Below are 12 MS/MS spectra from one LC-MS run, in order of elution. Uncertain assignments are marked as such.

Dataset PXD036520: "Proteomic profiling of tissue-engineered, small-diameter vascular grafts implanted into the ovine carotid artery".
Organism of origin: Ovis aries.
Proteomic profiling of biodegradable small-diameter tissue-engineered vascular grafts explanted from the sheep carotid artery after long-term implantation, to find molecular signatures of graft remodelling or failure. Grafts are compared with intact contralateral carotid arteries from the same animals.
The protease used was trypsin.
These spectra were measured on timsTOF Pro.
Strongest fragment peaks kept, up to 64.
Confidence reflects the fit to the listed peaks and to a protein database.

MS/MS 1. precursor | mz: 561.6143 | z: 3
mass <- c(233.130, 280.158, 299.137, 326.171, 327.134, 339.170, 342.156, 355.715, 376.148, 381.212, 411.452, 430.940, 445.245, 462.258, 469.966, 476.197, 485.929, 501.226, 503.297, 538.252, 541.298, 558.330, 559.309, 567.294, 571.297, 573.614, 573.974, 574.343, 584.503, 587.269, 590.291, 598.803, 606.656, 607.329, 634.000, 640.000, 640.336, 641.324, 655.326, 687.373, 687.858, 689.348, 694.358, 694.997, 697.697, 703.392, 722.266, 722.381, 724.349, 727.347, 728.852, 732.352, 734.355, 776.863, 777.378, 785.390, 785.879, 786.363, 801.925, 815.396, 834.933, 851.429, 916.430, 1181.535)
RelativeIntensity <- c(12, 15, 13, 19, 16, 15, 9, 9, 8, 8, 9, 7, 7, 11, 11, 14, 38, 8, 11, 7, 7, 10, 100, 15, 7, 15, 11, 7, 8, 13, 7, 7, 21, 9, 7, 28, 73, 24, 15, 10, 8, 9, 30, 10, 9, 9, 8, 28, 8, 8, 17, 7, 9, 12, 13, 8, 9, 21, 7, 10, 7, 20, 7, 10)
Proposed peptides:
#1 LNFKAEEEYPDLSK, 99%
Chemical formula: C76H115N17O26
Backbone bonds with an ion: 8 of 13
Ion assignments: 559.309 = y5; 722.381 = y6; 851.429 = y7; 326.171 = int(PDL); 280.158 = y5(2+); 776.863 = y13-NH3(2+); 503.297 = b4; 462.258 = y4; 815.396 = b7-NH3; 703.392 = b6; 785.390 = y13(2+); 541.298 = y5-H2O; 574.343 = b5

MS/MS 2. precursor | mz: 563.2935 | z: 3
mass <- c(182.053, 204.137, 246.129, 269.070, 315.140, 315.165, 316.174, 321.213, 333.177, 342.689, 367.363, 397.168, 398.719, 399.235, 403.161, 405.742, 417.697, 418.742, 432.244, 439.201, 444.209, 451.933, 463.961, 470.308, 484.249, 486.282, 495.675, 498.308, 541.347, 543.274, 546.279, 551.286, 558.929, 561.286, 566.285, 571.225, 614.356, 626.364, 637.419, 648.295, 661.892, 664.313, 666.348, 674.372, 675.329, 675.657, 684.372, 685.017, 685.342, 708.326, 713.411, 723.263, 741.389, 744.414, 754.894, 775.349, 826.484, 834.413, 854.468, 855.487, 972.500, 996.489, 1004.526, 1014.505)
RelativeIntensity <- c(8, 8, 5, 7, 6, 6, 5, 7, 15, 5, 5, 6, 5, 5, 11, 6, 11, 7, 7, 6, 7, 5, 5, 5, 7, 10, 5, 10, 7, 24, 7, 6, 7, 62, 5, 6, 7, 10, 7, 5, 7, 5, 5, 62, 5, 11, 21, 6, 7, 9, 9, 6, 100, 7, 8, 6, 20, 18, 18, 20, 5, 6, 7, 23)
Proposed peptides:
#1 IREVADGLC(cam)LEVEGK, 99%
Chemical formula: C71H122N20O25S
Backbone bonds with an ion: 10 of 14
Ion assignments: 741.389 = b7; 674.372 = y6; 561.286 = y5; 543.274 = y5-H2O; 1014.505 = b9; 684.372 = b6; 826.484 = a8; 854.468 = b8; 834.413 = y7; 333.177 = y3; 417.697 = y7(2+); 498.308 = b4; 204.137 = y2; 432.244 = y4; 1004.526 = y9; 418.742 = b8-H2O(2+); 996.489 = b9-H2O; 315.165 = y3-H2O; 399.235 = b3; 666.348 = b6-H2O; 342.689 = b6(2+); 470.308 = a4

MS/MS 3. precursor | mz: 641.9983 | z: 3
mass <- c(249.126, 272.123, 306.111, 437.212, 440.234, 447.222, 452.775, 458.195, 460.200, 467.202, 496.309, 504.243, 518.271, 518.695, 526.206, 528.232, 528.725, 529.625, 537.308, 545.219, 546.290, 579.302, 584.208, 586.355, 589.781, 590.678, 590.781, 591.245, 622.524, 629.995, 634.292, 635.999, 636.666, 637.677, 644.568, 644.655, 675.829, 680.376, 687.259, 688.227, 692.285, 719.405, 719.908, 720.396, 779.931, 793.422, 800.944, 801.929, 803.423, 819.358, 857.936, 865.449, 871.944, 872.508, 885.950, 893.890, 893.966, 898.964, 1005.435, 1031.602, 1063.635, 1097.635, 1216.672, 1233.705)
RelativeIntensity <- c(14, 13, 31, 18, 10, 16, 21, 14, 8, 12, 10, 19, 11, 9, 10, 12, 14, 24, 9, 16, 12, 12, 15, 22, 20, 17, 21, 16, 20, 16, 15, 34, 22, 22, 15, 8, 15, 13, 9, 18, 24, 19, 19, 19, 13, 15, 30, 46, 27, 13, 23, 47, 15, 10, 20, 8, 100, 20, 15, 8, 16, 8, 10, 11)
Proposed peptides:
#1 HGEYGFQNALIVRYTR, 90%
Chemical formula: C87H130N26O24
Backbone bonds with an ion: 7 of 15
Ion assignments: 893.966 = y15(2+); 865.449 = y14(2+); 635.999 = prec-H2O(3+); 800.944 = y13(2+); 719.405 = y12(2+); 719.908 = y12(2+) isotope; 458.195 = b8-H2O(2+); 819.358 = b7; 467.202 = b8(2+); 1233.705 = y10; 496.309 = y8(2+); 526.206 = b5-H2O; 1216.672 = y10-NH3

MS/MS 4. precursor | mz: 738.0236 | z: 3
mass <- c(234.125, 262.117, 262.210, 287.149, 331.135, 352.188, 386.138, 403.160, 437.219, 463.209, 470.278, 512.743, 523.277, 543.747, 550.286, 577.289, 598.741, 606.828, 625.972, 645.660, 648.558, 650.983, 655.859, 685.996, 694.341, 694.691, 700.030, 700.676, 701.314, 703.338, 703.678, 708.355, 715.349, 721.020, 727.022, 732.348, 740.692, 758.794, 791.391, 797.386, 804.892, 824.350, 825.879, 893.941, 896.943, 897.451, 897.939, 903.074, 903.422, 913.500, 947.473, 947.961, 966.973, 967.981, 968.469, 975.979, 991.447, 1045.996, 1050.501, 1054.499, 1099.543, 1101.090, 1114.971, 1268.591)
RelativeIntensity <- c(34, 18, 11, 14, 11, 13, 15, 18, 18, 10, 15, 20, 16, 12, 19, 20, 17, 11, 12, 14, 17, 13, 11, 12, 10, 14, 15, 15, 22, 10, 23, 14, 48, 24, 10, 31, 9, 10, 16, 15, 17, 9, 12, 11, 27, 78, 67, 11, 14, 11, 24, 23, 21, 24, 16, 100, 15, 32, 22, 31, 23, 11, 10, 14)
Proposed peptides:
#1 NFGTSLYSMIKGDTSGDYKK, 60%
Ion assignments: 975.979 = y18(2+); 715.349 = y13(2+); 234.125 = a2; 732.348 = prec-NH3(3+); 896.943 = y16(2+); 947.473 = y17(2+); 966.973 = y18-H2O(2+); 262.117 = b2; 403.160 = b4-NH3; 650.983 = y18(3+)

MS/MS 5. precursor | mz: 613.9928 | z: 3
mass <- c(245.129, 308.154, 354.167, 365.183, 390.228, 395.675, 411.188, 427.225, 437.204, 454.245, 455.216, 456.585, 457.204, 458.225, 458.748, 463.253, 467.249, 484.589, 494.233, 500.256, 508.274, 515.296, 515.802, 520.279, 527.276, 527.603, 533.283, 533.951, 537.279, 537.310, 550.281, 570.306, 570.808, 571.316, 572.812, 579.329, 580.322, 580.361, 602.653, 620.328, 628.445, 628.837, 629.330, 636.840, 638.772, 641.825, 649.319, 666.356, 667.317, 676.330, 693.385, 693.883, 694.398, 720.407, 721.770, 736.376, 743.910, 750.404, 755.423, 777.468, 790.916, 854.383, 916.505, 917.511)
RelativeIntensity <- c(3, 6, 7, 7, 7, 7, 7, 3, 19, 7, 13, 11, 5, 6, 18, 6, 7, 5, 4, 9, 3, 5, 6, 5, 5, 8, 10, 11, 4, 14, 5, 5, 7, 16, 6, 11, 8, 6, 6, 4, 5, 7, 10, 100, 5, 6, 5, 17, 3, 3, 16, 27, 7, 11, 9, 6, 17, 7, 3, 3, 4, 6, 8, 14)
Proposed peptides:
#1 (pyro)-QLETIDQLHLEYAKR, 99%
Chemical formula: C82H130N22O26
Backbone bonds with an ion: 9 of 14
Ion assignments: 636.840 = y10(2+); 437.204 = b4-H2O; 458.748 = y7(2+); 666.356 = y5; 743.910 = y12(2+); 693.385 = y11(2+); 537.310 = y4; 455.216 = b4; 579.329 = y9(2+); 916.505 = y7; 570.808 = y9-NH3(2+); 354.167 = b3; 390.228 = y6(2+); 458.225 = int(TIDQ); 515.802 = y8(2+) isotope; 550.281 = b5-H2O; 649.319 = y5-NH3; 515.296 = y8(2+); 520.279 = y4-NH3

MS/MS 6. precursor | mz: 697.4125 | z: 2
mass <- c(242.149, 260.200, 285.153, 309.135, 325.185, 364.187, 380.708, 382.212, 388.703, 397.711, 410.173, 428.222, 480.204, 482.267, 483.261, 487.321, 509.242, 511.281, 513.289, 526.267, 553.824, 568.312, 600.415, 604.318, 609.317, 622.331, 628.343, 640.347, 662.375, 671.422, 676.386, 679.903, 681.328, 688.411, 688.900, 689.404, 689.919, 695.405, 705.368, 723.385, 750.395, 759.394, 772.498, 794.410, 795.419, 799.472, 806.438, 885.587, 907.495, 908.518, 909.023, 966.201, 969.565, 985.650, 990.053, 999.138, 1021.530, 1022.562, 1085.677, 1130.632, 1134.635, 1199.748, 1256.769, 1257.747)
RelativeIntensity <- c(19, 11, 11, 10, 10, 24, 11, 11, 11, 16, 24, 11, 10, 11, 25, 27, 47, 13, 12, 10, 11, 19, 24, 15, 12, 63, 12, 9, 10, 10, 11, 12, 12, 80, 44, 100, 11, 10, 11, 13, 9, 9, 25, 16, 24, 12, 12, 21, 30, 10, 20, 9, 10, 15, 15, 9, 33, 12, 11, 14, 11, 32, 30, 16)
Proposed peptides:
#1 HGNTVLTALGGILK, 99%
Chemical formula: C62H108N18O18
Backbone bonds with an ion: 11 of 13
Ion assignments: 688.411 = prec-H2O(2+); 622.331 = b6; 509.242 = b5; 688.900 = prec-NH3(2+); 1021.530 = b11; 1199.748 = y12; 907.495 = b9; 1256.769 = y13; 487.321 = y5; 772.498 = y8; 410.173 = b4; 600.415 = y6; 885.587 = y9; 794.410 = b8; 397.711 = b8(2+); 604.318 = b6-H2O; 511.281 = b11(2+); 723.385 = b7; 1085.677 = y11; 260.200 = y2; 388.703 = b8-H2O(2+); 705.368 = b7-H2O; 1134.635 = b12; 309.135 = b3

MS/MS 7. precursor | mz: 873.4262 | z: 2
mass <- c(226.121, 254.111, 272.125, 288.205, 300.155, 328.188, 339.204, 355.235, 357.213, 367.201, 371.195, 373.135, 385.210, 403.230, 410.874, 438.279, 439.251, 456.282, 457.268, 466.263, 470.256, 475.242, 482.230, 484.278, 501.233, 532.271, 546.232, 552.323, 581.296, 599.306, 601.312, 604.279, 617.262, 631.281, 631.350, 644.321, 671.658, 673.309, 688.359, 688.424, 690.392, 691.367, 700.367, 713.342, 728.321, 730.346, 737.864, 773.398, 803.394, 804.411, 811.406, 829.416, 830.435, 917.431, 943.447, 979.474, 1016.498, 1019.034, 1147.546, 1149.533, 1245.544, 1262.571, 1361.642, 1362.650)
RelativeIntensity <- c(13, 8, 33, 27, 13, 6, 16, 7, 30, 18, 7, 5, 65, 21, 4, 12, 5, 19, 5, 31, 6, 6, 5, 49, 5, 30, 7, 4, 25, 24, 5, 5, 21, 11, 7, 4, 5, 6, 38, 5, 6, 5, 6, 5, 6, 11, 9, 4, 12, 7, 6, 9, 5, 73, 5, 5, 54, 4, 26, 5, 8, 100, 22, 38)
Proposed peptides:
#1 EAALVDMVNDGVEDLR, 99%
Chemical formula: C72H120N20O28S
Backbone bonds with an ion: 12 of 15
Ion assignments: 1262.571 = y11; 917.431 = y8; 385.210 = b4; 1016.498 = y9; 484.278 = b5; 688.359 = y6; 272.125 = b3; 466.263 = b5-H2O; 357.213 = a4; 532.271 = y4; 288.205 = y2; 1147.546 = y10; 581.296 = b6-H2O; 599.306 = b6; 1361.642 = y12; 403.230 = y3; 456.282 = a5; 367.201 = b4-H2O; 803.394 = y7; 730.346 = b7; 737.864 = y13(2+); 829.416 = b8; 254.111 = b3-H2O; 1245.544 = y11-NH3; 355.235 = int(AALV); 631.350 = y5; 811.406 = b8-H2O; 328.188 = int(LVD); 943.447 = b9

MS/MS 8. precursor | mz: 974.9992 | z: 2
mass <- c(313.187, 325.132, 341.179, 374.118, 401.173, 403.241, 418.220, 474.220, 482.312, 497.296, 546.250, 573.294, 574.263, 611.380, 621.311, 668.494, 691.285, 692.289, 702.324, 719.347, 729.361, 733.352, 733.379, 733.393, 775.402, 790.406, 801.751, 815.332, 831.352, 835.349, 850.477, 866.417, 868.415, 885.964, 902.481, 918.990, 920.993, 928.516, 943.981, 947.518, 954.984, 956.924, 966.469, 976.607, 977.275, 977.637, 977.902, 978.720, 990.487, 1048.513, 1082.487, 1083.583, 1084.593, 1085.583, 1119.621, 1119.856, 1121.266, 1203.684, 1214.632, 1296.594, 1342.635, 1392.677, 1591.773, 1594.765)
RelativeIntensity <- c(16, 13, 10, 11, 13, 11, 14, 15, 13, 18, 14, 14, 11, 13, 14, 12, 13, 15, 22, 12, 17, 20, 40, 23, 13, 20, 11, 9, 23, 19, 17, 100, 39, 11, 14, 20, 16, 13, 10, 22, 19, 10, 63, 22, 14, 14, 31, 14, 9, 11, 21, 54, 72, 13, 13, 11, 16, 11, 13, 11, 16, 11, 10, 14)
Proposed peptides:
#1 (ac)-AQVLRGTVTDFPGFNER, 90%
Chemical formula: C86H133N25O27
Backbone bonds with an ion: 4 of 16
Ion assignments: 866.417 = y7; 1084.593 = b10 isotope; 966.469 = prec-NH3(2+); 1083.583 = b10; 702.324 = y6-NH3; 1082.487 = y9; 850.477 = b8-NH3; 313.187 = a3; 401.173 = y3-NH3; 719.347 = y6; 341.179 = b3; 1591.773 = y14-NH3

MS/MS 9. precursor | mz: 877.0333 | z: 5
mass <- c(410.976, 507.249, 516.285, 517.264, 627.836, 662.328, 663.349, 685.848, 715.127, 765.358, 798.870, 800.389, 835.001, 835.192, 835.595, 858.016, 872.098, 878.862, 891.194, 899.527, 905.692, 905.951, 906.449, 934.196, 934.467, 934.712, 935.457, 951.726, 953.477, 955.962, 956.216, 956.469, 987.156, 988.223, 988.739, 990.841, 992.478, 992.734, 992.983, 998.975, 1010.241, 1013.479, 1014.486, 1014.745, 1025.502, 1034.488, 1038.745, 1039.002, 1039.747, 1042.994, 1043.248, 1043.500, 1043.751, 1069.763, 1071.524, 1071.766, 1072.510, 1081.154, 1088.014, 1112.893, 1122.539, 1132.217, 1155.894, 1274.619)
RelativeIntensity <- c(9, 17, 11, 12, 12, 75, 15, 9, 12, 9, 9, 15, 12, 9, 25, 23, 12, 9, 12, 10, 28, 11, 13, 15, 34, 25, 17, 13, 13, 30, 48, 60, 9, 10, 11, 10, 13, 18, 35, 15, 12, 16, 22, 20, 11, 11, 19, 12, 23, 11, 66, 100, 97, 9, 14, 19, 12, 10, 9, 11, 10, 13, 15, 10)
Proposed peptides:
#1 VLDSFSNGVQHLDDLKGTFAQLSELHC(cam)DKLHVDPENFR, 60%
Ion assignments: 662.328 = y5; 507.249 = y8(2+); 1013.479 = y8; 627.836 = y10(2+); 765.358 = y12(2+)

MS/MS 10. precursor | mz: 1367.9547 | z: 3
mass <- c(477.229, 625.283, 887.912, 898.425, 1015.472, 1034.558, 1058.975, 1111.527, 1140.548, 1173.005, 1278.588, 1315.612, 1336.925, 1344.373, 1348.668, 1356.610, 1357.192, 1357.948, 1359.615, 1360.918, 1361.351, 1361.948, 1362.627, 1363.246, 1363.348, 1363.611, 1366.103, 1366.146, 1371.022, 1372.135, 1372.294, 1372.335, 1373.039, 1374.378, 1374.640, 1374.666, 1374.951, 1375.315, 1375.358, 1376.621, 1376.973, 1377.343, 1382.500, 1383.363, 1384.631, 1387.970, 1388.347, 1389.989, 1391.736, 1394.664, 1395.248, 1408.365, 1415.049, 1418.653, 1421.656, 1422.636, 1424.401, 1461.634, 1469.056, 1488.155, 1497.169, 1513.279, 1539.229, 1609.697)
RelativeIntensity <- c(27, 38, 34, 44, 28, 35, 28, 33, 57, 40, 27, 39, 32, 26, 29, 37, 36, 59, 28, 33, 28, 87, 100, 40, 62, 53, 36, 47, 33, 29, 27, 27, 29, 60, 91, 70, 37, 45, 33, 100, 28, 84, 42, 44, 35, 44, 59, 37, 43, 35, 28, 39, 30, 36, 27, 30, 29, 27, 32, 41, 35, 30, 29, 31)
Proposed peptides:
#1 SLGQNPTEAELQDM(ox)INEVDADGNGTIDFPEFLTM(ox)MAR, 30%
#2 SLGQNPTEAELQDM(ox)INEVDADGNGTIDFPEFLTMM(ox)AR, 30%
These differ only in where the modification sits.
Ion assignments (best match): 1361.948 = prec-H2O(3+); 1140.548 = b11; 898.425 = b9; 1173.005 = y21(2+); 625.283 = y5; 1356.610 = y11-NH3; 1111.527 = y9; 1058.975 = y19(2+)

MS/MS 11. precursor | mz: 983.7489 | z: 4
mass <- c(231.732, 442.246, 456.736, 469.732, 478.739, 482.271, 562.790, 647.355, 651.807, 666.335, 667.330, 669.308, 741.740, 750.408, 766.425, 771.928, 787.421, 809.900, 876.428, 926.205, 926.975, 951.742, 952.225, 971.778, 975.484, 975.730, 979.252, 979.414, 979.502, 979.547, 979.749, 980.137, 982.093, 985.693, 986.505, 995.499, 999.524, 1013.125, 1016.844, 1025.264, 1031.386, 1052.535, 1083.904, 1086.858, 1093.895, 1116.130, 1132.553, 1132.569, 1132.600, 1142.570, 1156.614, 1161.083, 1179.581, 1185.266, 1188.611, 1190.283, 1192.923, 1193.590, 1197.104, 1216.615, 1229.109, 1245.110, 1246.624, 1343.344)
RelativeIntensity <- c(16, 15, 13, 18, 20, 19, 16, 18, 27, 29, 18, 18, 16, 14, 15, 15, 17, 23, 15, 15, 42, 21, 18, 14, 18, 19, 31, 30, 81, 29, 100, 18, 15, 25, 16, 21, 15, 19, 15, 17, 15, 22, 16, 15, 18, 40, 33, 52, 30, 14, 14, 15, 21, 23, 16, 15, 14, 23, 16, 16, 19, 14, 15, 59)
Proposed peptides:
#1 EVKGDLENAFLNLVQC(cam)IQNKPLYFADRLYDSMK, 60%
Ion assignments: 979.749 = prec-NH3(4+) isotope; 979.502 = prec-NH3(4+); 979.252 = prec-H2O(4+); 809.900 = y13(2+); 478.739 = b9(2+); 469.732 = b9-H2O(2+); 1197.104 = b21-H2O(2+); 1216.615 = b11; 1245.110 = y20(2+); 456.736 = y7(2+)

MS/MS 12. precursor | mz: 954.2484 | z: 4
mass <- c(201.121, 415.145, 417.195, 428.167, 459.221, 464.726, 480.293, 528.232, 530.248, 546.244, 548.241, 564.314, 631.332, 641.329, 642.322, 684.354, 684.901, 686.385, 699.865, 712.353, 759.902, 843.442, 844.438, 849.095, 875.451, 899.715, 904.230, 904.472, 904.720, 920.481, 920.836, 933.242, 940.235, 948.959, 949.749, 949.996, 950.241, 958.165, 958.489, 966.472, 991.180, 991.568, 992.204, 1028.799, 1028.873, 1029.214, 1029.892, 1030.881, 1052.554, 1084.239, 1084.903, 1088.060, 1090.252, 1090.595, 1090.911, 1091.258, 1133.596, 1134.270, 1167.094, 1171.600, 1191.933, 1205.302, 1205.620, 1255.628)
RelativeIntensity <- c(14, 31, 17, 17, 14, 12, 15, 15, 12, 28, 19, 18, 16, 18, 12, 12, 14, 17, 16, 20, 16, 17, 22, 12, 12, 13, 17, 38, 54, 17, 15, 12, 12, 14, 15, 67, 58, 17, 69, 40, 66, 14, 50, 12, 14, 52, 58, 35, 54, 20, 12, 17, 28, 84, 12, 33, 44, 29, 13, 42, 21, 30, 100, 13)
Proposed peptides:
#1 SLTDELALVDVLEDKLKGEMMDLQHGSLFLQTPK, 90%
Chemical formula: C168H277N41O55S2
Backbone bonds with an ion: 11 of 33
Ion assignments: 1090.595 = y29(3+) isotope; 949.996 = prec-NH3(4+); 991.180 = y26(3+); 950.241 = prec-NH3(4+) isotope; 1052.554 = y28(3+); 1171.600 = y31(3+); 966.472 = y17(2+); 1205.302 = y32(3+); 546.244 = b5; 1090.252 = y29(3+); 712.353 = b7-H2O; 564.314 = y10(2+); 843.442 = b8; 958.165 = y25(3+); 417.195 = b4; 949.749 = prec-H2O(4+); 528.232 = b5-H2O; 201.121 = b2; 1028.873 = y27(3+); 849.095 = y22(3+)